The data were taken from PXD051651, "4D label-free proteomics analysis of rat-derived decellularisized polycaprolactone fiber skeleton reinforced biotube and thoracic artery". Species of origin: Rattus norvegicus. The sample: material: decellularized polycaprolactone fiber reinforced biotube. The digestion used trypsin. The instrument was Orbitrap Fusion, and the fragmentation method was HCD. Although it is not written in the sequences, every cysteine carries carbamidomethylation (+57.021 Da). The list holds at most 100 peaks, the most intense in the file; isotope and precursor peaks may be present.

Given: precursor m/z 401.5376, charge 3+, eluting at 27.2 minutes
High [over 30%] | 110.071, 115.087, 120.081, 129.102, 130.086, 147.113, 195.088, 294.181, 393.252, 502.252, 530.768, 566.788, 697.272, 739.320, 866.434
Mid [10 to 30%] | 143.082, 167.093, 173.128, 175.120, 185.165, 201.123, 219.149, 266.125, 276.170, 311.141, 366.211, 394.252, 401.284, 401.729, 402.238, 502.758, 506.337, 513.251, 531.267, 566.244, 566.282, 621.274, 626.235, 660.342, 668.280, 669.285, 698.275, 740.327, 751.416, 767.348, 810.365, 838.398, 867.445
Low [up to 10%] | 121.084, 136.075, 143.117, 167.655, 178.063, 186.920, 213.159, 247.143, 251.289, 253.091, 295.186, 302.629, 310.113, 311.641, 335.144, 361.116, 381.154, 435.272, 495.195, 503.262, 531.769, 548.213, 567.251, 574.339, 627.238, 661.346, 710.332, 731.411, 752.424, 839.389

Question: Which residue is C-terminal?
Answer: Residue: lysine (K).

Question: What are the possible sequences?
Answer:
  AAGHDGGMIVFK	0.99

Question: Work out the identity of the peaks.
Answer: 294.181: y2, 147.113: y1, 115.087: a2, 129.102: y1-H2O, 120.081: F immonium, 393.252: y3, 110.071: H immonium, 502.252: y9 2+, 866.434: y8, 697.272: b8, 130.086: y1-NH3, 530.768: y10 2+, 566.788: y11 2+ 13C, 195.088: internal-GH, 531.267: y10 2+ 13C, 566.282: y11 2+, 506.337: y4, 143.082: b2, 751.416: y7, 502.758: y9 2+ 13C, 276.170: y2-H2O, 266.125: internal-AGH, 167.093: internal-GH-CO, 219.149: internal-VF-CO, 867.445: y8 13C, 394.252: y3 13C, 698.275: b8 13C, 810.365: b9, 185.165: internal-IV-CO, 295.186: y2 13C, 752.424: y7 13C, 503.262: y9 2+ 13C2, 361.116: internal-DGGM, 310.113: internal-GHD, 381.154: internal-AGHD, 253.091: internal-HD, 121.084: F immonium 13C, 531.769: y10 2+ 13C2, 548.213: b7-H2O, 247.143: internal-VF, 213.159: internal-IV

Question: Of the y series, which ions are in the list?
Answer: y1, y2, y3, y4, y7, y8, y9, y10 and y11.

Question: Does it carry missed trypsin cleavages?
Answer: The peptide contains none.

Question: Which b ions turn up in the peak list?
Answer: b2, b8 and b9.

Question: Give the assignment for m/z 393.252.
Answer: Ion y3 is the peak at m/z 393.252: the last 3 residues (VFK), charge 1+.